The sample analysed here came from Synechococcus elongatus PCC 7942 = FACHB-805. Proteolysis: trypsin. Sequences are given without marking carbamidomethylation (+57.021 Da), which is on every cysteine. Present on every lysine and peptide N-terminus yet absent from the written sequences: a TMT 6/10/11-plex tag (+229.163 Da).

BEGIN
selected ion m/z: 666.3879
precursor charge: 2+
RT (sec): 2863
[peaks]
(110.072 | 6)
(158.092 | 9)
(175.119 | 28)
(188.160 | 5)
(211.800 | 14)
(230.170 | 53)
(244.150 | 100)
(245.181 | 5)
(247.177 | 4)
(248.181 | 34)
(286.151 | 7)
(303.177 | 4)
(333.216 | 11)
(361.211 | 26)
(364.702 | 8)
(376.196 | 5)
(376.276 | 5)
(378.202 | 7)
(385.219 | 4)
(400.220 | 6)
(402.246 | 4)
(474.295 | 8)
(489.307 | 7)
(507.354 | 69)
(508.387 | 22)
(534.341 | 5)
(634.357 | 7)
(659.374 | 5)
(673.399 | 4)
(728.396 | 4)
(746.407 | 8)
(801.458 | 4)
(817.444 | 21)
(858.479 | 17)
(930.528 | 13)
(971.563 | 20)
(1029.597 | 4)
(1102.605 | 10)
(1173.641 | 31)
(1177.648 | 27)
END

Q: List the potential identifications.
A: MLGQSALVGAR (0.99)

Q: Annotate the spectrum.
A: {"y1-NH3": 158.092, "y1": 175.119, "whole tag": 230.170, "y3-NH3": 286.151, "y3": 303.177, "a1": 333.216, "b1": 361.211, "y4-NH3": 385.219, "internal-QSAL": 400.220, "y4": 402.246, "b2": 474.295, "b4": 659.374, "y7": 673.399, "b5-H2O": 728.396, "b5": 746.407, "y8": 801.458, "b6": 817.444, "y9": 858.479, "b7": 930.528, "y10": 971.563, "b8": 1029.597}

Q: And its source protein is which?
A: Phycocyanin linker protein 9K (Synpcc7942_1051, Q31PD8), residues 1 to 11.

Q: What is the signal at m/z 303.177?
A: That peak, m/z 303.177, is y3: the last 3 residues (GAR), charge 1+.

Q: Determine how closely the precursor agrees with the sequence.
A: The computed m/z is 666.3870; the error is therefore +1.4 ppm.